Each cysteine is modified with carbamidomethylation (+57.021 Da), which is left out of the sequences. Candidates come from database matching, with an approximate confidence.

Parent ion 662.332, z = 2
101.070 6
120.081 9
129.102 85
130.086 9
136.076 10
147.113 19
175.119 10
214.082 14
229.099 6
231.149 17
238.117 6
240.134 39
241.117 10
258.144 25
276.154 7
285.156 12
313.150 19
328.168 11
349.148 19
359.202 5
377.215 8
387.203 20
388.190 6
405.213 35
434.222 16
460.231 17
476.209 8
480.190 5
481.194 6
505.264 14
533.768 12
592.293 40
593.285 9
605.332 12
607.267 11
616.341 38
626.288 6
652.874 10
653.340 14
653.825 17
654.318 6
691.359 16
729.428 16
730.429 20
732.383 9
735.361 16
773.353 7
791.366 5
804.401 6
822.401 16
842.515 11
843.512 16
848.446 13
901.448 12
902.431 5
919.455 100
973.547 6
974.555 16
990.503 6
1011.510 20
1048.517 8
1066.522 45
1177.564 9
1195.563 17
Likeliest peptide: KEFPMVSAGTEK [0.99]
PTMs: none
Formula: C58H94N14O19S
Theoretical neutral mass: 1322.6540 Da
Measured neutral mass: 1322.649 Da
Matched peaks:
101.070 6 ?
120.081 9 F immonium
129.102 85 y1-H2O
130.086 9 y1-NH3
136.076 10 ?
147.113 19 y1
175.119 10 ?
214.082 14 ?
229.099 6 internal PM
231.149 17 ?
238.117 6 ?
240.134 39 b2-H2O
241.117 10 b2-NH3
258.144 25 b2
276.154 7 y2
285.156 12 ?
313.150 19 ?
328.168 11 internal PMV
349.148 19 ?
359.202 5 ?
377.215 8 a3
387.203 20 b3-H2O
388.190 6 b3-NH3
405.213 35 b3
434.222 16 y4
460.231 17 y9^2+
476.209 8 ?
480.190 5 ?
481.194 6 ?
505.264 14 y5
533.768 12 y10^2+
592.293 40 y6
593.285 9 ?
605.332 12 ?
607.267 11 ?
616.341 38 ?
626.288 6 ?
652.874 10 ?
653.340 14 ?
653.825 17 precursor-NH3^2+
654.318 6 ?
691.359 16 y7
729.428 16 ?
730.429 20 ?
732.383 9 b6
735.361 16 ?
773.353 7 ?
791.366 5 ?
804.401 6 y8-H2O
822.401 16 y8
842.515 11 ?
843.512 16 ?
848.446 13 ?
901.448 12 y9-H2O
902.431 5 y9-NH3
919.455 100 y9
973.547 6 ?
974.555 16 ?
990.503 6 ?
1011.510 20 ?
1048.517 8 b10
1066.522 45 y10
1177.564 9 b11
1195.563 17 y11

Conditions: Recorded for this sample: run type: standard. For these spectra the fragmentation method was HCD. Sample: chemically synthesised peptides.